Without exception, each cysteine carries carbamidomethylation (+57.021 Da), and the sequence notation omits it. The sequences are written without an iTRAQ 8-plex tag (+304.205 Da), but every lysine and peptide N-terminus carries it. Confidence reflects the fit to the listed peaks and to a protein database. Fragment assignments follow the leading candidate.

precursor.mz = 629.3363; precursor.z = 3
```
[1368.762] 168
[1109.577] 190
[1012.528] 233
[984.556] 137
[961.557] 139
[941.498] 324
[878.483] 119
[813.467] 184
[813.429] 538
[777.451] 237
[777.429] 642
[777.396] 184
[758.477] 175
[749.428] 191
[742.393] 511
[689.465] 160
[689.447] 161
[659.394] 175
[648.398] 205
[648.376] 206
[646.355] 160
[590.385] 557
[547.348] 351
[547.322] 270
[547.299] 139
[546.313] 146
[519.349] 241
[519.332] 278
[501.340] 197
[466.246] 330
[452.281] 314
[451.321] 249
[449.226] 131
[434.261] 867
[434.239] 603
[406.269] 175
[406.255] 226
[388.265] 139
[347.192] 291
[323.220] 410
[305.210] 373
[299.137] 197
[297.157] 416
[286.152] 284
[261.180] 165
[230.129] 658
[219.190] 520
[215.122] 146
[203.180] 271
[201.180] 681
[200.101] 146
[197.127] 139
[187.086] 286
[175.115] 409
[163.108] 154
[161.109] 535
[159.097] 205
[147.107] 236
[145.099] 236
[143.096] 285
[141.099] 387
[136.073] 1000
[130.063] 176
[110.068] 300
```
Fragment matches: 466.246 = y(3) +YQR; 742.393 = y(5) +IY; 813.429 = y(6) +A; 941.498 = y(7) +Q; 1012.528 = y(8) +A; 1109.577 = y(9) +P; 434.261 = b(1) +E; 547.348 = b(2) +L; 648.376 = b(3) +T; 777.429 = b(4) +E; 286.152 = y(2)-NH3; 449.226 = y(3)-NH3; 406.255 = a(1); 519.349 = a(2); 297.157 = int. PAQ
Matches: {"ELTEPAQAIYYQR": 0.99}
Modified residues: only the fixed ones
Bonds covered: 9 of 12
Measured neutral mass: 1884.987 Da

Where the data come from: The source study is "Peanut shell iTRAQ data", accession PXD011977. The biological source of the sample is Arachis hypogaea. Recorded for this sample: run type: fraction series; material: shell; extract: high-pH reversed-phase peptide fraction; itraq channels: mixed treatment conditions. Proteolytic enzyme: trypsin. Analysis was carried out on TripleTOF 5600.